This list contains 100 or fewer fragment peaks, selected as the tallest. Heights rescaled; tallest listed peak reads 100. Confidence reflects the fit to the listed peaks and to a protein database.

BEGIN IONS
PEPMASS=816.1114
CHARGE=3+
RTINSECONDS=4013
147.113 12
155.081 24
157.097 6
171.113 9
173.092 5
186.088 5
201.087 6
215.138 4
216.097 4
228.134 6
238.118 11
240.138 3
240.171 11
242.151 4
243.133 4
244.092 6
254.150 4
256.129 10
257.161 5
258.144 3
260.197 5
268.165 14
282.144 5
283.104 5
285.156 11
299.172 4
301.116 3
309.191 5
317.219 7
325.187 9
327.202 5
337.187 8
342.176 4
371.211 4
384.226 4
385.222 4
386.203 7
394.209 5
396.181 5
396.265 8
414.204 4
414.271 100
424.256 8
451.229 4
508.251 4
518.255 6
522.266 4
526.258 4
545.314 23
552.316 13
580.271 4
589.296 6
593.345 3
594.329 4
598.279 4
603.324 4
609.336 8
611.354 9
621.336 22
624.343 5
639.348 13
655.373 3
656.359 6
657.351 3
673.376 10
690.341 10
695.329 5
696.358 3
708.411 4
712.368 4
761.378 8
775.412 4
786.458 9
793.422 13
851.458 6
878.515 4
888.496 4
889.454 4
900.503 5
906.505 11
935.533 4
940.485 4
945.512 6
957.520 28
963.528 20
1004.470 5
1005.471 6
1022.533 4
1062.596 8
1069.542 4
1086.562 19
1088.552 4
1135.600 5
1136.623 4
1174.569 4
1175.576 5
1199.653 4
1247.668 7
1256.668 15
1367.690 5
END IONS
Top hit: GPTVGGGLPGIGVQGLEGNLQMPGIK
ID confidence: confident, 99%
PTMs: none
Molecular formula: C107H180N30O33S
Explained intensity: 71%
Backbone bonds with an ion: 20 of 25
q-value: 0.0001
Protein's organism: Homo sapiens
Order not fixed by the main ion series: G1-P2, V4-G7, P9-G10
Peak labels:
147.113 → y1+ +K
260.197 → y2+ +I
317.219 → y3+ +G
414.271 → y4+ +P
545.314 → y5+ +M
673.376 → y6+ +Q
337.187 → y6++
786.458 → y7+ +L
900.503 → y8+ +N
957.520 → y9+ +G
1086.562 → y10+ +E
1199.653 → y11+ +L
1256.668 → y12+ +G
155.081 → b2+ +GP
256.129 → b3+ +T
526.258 → b7+
639.348 → b8+ +L
793.422 → b10+ +PG
906.505 → b11+ +I
963.528 → b12+ +G
1062.596 → b13+ +V
1247.668 → b15+ +QG
385.222 → y7-NH3++
940.485 → y9-NH3+
1069.542 → y10-NH3+
1367.690 → y13-NH3+
238.118 → b3-H2O+
394.209 → b5-H2O+
451.229 → b6-H2O+
508.251 → b7-H2O+
621.336 → b8-H2O+
775.412 → b10-H2O+
888.496 → b11-H2O+
945.512 → b12-H2O+
228.134 → a3+
611.354 → a8+
878.515 → a11+
935.533 → a12+
157.097 → int(VG)
171.113 → int(GL)
186.088 → int(QG)
215.138 → int(LE-CO)
242.151 → int(LQ)
243.133 → int(LE)
258.144 → int(TVG)
268.165 → int(GLP)
283.104 → int(EGN-H2O)
285.156 → int(GVQ)
299.172 → int(QGL)
301.116 → int(EGN)
325.187 → int(GGLP)
327.202 → int(GIGV)
342.176 → int(GVQG)
424.256 → int(PGIGV)
552.316 → int(PGIGVQ)

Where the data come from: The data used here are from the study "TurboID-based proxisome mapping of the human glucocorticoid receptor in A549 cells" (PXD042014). Taxonomy: Homo sapiens. Sample conditions: strain: A549; material: cells; extract: streptavidin pull-down of biotinylated proteins. Peptides were produced with trypsin as the protease. Run on Q Exactive HF, fragmented with HCD.